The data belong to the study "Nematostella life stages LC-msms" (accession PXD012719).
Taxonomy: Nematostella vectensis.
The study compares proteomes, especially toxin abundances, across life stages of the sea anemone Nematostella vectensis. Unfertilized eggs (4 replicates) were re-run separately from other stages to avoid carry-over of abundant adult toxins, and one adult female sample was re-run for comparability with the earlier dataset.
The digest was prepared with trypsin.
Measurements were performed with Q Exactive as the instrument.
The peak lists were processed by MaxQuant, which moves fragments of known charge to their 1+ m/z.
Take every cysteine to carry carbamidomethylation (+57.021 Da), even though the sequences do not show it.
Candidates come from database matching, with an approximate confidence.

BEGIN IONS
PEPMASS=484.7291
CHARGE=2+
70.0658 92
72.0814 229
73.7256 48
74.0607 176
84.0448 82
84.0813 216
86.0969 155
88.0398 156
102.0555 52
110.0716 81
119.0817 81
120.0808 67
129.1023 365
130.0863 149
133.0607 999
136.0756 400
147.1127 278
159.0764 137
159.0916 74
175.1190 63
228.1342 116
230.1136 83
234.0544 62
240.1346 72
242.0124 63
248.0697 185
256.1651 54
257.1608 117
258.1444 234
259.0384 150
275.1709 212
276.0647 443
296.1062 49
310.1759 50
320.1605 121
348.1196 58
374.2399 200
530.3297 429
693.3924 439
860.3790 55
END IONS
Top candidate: DCYGVVQK
Est. probability: 0.99
Not ruled out: none
PTMs: only the fixed ones; Backbone bonds with an ion: 5 of 7; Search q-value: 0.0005
Peak assignments:
ion	m/z
b2	276.0647
y6	693.3924
y5	530.3297
Y immonium	136.0756
y1-H2O	129.1023
y1	147.1127
y2-NH3	258.1444
V immonium	72.0814
K-NH3 immonium	84.0813
y2	275.1709
y3	374.2399
a2	248.0697
a1	88.0398
y1-NH3	130.0863
int. YGV	320.1605
y2-H2O	257.1608
int. VQ	228.1342
Q-NH3 immonium	84.0448
int. GVV	256.1651